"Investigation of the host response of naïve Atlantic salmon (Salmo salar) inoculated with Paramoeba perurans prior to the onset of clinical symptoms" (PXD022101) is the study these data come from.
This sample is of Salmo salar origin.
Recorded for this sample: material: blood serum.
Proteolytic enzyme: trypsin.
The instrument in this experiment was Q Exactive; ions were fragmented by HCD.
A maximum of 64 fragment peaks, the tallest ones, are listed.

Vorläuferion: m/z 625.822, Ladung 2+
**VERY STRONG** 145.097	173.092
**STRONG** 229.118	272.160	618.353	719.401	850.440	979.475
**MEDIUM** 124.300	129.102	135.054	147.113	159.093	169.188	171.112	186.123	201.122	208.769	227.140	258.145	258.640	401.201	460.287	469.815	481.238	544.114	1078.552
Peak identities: 147.113 (y1 +K); 460.287 (y3 +K(cam)Q); 618.353 (y5 +GT); 719.401 (y6 +T); 850.440 (y7 +M); 979.475 (y8 +E); 1078.552 (y9 +V); 173.092 (b2 +TA); 272.160 (b3 +V); 401.201 (b4 +E); 129.102 (y1-H2O); 258.145 (y2-NH3); 481.238 (y8-H2O²⁺); 145.097 (a2); 171.112 (internal-AV); 201.122 (internal-VE-CO); 229.118 (internal-VE)
Putative IDs:
- TAVEMTGTK(cam)QK (75%)